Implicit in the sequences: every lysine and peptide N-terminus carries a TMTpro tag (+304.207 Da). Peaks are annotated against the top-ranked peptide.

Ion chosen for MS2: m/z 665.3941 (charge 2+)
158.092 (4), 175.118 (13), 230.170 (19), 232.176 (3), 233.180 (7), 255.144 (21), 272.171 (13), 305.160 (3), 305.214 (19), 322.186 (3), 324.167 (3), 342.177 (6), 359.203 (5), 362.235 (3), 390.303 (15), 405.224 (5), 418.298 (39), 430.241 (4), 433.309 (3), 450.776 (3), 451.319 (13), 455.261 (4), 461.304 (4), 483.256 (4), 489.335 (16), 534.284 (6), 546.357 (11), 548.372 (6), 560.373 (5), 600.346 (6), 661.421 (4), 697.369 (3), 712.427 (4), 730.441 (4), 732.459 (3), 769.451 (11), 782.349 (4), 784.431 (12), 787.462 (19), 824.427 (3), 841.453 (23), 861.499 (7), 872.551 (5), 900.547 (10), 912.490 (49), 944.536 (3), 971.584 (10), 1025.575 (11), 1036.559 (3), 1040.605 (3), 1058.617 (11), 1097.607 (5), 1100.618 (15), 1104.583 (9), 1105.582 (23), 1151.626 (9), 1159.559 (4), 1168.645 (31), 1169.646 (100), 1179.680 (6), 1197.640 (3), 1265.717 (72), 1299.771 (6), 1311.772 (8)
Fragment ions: y10 (912.49) | b1 (418.30) | y9 (841.45) | y2-NH3 (255.14) | cleaved tag (305.21) | b6 (787.46) | b2 (489.34) | a1 (390.30) | y1 (175.12) | y2 (272.17) | y8 (784.43) | b3 (546.36) | b6-H2O (769.45) | b9 (1058.62) | b8 (971.58) | b7 (900.55) | y3-NH3 (342.18) | y6 (600.35) | y3 (359.20) | a7 (872.55) | b5-H2O (712.43) | y4 (430.24) | b5 (730.44) | y1-NH3 (158.09) | y9-NH3 (824.43) | b9-H2O (1040.61)
Top hit: LAGPSGLASPR
Probability: 99%
Monoisotopic mass: 1328.7737 Da | Matched intensity: 44% | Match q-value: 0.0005 | Organism: Mus musculus | Order taken from the database: P4-S5

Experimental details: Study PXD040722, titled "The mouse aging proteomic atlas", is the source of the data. Derived from Mus musculus. Sample details: strain: C57BL/6J; genotype: wild type; mixed in run: ages 6, 15, 24 and 30 months. The protease used was trypsin. These spectra were measured on Orbitrap Fusion Lumos.